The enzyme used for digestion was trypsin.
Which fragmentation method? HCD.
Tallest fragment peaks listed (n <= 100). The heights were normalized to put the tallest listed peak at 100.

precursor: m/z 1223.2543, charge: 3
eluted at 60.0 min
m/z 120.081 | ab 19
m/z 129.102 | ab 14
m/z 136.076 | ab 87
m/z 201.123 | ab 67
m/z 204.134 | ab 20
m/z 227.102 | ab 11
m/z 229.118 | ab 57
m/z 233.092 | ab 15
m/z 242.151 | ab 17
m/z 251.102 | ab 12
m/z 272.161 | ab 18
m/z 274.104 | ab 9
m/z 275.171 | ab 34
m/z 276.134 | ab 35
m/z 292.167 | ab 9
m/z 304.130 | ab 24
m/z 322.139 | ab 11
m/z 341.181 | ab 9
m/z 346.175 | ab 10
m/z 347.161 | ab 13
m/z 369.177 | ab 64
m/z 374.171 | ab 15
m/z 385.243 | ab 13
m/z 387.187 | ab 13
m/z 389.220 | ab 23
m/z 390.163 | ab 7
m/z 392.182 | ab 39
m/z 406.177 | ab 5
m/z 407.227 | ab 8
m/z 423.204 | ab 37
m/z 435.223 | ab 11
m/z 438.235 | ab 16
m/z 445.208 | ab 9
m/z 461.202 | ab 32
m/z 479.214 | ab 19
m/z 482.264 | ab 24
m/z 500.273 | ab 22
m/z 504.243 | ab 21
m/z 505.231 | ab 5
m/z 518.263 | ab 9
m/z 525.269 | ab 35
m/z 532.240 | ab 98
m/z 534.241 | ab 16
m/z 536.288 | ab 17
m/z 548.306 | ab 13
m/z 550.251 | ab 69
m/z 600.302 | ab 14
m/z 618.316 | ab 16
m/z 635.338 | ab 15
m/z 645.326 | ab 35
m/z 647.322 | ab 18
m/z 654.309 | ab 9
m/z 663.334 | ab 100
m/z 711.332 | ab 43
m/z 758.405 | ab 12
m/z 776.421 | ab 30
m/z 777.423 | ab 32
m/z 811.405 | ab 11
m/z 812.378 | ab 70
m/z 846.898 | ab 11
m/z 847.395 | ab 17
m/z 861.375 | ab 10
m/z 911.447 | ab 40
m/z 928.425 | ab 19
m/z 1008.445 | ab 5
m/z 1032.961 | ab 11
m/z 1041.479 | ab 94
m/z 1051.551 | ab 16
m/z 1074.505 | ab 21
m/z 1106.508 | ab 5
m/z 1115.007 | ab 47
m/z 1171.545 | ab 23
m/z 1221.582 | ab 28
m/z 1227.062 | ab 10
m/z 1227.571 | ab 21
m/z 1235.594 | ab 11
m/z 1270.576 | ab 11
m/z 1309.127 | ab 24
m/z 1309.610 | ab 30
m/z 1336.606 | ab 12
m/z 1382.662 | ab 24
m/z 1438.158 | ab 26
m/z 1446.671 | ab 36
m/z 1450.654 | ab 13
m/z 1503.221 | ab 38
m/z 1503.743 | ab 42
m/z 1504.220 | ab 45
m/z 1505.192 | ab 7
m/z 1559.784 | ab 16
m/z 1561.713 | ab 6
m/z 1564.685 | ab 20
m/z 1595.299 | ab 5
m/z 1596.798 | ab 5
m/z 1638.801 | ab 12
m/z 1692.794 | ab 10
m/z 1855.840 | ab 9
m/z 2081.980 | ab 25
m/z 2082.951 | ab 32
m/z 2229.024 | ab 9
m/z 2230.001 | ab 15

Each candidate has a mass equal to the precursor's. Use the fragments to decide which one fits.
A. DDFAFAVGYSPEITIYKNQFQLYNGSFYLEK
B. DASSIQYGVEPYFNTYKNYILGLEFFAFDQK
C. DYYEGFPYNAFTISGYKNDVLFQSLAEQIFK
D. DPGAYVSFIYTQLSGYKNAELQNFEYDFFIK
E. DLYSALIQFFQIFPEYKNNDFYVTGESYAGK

Candidate E.

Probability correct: 99%
Annotated peaks: b6 (663.334); b5-H2O (532.240); y18(2+) (1041.479); imm. Y (136.076); y8 (812.378); b5 (550.251); a2 (201.123); b2 (229.118); y19(2+) (1115.007); y7 (711.332); y9 (911.447); b3 (392.182); y25(2+) (1503.221); int QFF (423.204); y24(2+) (1446.671); y5 (525.269); b6-H2O (645.326); int QF (276.134); y3 (275.171); b4-H2O (461.202); b7 (776.421); y11 (1221.582); y24-NH3(2+) (1438.158); y22(2+) (1309.127); y23(2+) (1382.662); int YSA-H2O (304.130); y20(2+) (1171.545); int IQF (389.220); y10 (1074.505); y21-NH3(2+) M+1 (1227.571); y2 (204.134); y14 (1564.685); y16(2+) (928.425); imm. F (120.081); b4 (479.214); int SAL (272.161); int IQFF (536.288); y15(2+) M+1 (847.395); int IQ (242.151); y4 (438.235); b9 (1051.551); y26(2+) (1559.784); a6 (635.338); b3-H2O (374.171); int YS-H2O (233.092); y1-H2O (129.102); int VTGE (387.187); y13 (1450.654); int SALI (385.243); y7-H2O(2+) (347.161); y12 (1336.606); y28(2+) (1638.801); int YS (251.102); b7-H2O (758.405); int PE (227.102); int LYSA (435.223); int YSA (322.139); y18-NH3(2+) (1032.961); y21(2+) (1235.594); y15(2+) (846.898); y21-NH3(2+) (1227.062); y15 (1692.794); int YK (292.167); int GES (274.104); y6 (654.309); y16 (1855.840); int PEYK (518.263); y19 (2229.024); y19-NH3(2+) (1106.508); y27(2+) (1595.299)